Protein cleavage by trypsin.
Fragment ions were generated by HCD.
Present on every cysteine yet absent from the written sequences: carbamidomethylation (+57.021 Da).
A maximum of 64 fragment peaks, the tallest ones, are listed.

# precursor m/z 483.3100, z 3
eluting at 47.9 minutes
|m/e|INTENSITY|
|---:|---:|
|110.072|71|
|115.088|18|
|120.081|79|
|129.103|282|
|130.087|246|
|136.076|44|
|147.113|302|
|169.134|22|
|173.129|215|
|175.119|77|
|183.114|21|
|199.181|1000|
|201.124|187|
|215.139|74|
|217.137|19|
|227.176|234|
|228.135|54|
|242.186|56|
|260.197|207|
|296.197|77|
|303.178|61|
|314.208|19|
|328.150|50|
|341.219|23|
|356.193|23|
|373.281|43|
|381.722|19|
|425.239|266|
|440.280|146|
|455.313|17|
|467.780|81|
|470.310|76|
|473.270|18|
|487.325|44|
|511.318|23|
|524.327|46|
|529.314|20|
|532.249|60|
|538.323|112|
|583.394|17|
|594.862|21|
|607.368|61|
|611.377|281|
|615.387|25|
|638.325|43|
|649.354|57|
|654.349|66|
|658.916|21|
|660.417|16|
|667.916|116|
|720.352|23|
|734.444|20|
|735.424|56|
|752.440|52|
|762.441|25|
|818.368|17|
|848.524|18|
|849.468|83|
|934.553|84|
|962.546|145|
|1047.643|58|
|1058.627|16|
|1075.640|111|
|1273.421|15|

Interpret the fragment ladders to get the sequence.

For precursor m/z 483.3100 and charge 3+: neutral mass 1446.908 Da.

y series from the C-terminal end, starting value H2O + H+ (19.018):
y1 147.113: +128.095 = K
y2 260.197: +113.084 = L/I
y3 373.281: +113.084 = L/I
y4 487.325: +114.044 = N
y5 615.387: +128.062 = Q
y6 752.440: +137.053 = H
Whole peptide (MH+) minus the last y ion: 695.48 = an open gap

b ions, from the N-terminus, starting at a proton (1.007):
b2 227.176: +226.169 = perhaps L/I + L/I
b3 314.208: +87.032 = S
b? 1075.640: +761.432 = an open gap
Delta (MH+ - H2O - last b): 354.26 = an open gap

From b 314.208, y 752.440 and the neutral mass: 382.27 = an open gap

These singly charged ions give only part of the sequence: {226.169}S{382.27}HQNLLK. L = Leu or Ile.

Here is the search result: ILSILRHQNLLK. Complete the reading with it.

226.169: IL, 226.168 by calculation
382.27: ILR, 382.269 by calculation
The whole peptide comes to 1446.903 Da, against 1446.908 measured.

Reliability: 99%
Labelled peaks: y1 (147.11); y2 (260.20); y3 (373.28); y4 (487.33); y5 (615.39); y6 (752.44); y8^2 (511.32); y10^2 (611.38); y11^2 (667.92); b2 (227.18); b3 (314.21); b9 (1075.64); b9^2 (538.32); b10^2 (594.86); y1-H2O (129.10); y1-NH3 (130.09); y2-H2O (242.19); y6-NH3 (735.42); y11-H2O^2 (658.92); b3-H2O (296.20); b9-H2O^2 (529.31); a2 (199.18); a9 (1047.64); internal-LS-CO (173.13); internal-LS-H2O (183.11); internal-LS (201.12); internal-NL (228.14); internal-NLL (341.22); internal-QNL (356.19); internal-SILR (470.31); immonium H (110.07)